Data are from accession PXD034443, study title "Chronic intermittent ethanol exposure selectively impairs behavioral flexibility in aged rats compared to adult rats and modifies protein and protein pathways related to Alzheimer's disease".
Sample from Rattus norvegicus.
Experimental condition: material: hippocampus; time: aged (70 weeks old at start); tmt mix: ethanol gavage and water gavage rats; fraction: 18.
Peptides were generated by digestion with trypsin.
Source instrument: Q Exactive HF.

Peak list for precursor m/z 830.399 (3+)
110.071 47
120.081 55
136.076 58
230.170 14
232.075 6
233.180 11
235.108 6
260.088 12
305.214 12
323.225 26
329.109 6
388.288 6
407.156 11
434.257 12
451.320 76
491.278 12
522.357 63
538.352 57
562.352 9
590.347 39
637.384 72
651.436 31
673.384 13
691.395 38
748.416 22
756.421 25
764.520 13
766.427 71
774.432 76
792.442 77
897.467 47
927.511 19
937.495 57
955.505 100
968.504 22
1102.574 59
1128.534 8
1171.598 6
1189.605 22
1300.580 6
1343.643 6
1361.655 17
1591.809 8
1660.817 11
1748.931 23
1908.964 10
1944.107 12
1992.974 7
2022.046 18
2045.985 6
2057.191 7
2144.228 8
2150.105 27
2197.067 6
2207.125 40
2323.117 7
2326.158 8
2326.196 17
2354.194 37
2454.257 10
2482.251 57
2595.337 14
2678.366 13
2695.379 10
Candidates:
1. (tmtpro)-EGVTTYFSGDC(cam)AMEDAK(tmtpro) (0.99)
Modified residues: a TMTpro tag on the N-terminus, carbamidomethylation on C11 and a TMTpro tag on K17; Monoisotopic mass: 2488.1747 Da; Intensity explained: 65%; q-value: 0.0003; Neutral mass: 2488.175 Da; Stretches of unproven order: G9-D10
Annotated peaks:
ion	m/z
immonium F	120.081
immonium Y	136.076
C(cam)A internal	232.075
FS internal	235.108
SGD internal	260.088
intact tag	305.214
FSGD internal	407.156
b1	434.257
y1	451.320
b2	491.278
y2	522.357
a3	562.352
b3	590.347
y3	637.384
b4-H2O	673.384
b4	691.395
y4-H2O	748.416
y4	766.427
b5-H2O	774.432
b5	792.442
y5	897.467
a6	927.511
b6-H2O	937.495
b6	955.505
y6	968.504
b7	1102.574
y7	1128.534
b8-H2O	1171.598
b8	1189.605
y9	1300.580
b10-H2O	1343.643
b10	1361.655